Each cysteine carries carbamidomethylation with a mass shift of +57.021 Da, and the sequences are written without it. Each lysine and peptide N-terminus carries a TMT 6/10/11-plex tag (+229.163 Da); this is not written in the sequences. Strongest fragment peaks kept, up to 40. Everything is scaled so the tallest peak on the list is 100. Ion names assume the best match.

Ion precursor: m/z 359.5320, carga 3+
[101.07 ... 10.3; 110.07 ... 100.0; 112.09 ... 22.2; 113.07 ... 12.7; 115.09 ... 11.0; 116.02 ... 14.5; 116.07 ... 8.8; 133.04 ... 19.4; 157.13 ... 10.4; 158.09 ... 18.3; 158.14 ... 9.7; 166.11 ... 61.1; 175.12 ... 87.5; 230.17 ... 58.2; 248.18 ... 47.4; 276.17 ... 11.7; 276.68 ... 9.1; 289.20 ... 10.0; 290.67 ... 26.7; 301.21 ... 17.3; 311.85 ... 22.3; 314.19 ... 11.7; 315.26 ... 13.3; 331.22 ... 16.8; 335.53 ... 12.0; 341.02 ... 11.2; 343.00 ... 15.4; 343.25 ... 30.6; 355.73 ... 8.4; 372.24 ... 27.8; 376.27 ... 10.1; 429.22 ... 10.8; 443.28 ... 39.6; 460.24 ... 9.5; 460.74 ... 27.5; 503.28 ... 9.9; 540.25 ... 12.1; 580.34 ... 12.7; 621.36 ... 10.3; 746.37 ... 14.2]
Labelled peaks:
ion	m/z
y1	175.12
y2	331.22
y2²⁺	166.11
b1	301.21
b3	503.28
b5	746.37
y1-NH3	158.09
y2-NH3	314.19
y3-NH3	429.22
imm. Q	101.07
imm. R-NH3	112.09
tag ion	230.17
Suggested sequence: AMAQDRR, strong, 95%
Modified residues: only the fixed ones
Monoisotopic mass: 1075.5760 Da
Error: -1.7 ppm
Intensity explained: 38%
Bonds covered: 4 of 6
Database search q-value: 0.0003
Neutral mass: 1075.574 Da

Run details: The sample is from Qipengyuania flava. Sample details: strain: 21-3; genome: CP032228; material: cells; genotype: wild type; medium: 2216E marine broth in artificial seawater. Proteins were digested with trypsin. The mass spectrometer used was Q Exactive Plus, with HCD as the fragmentation method.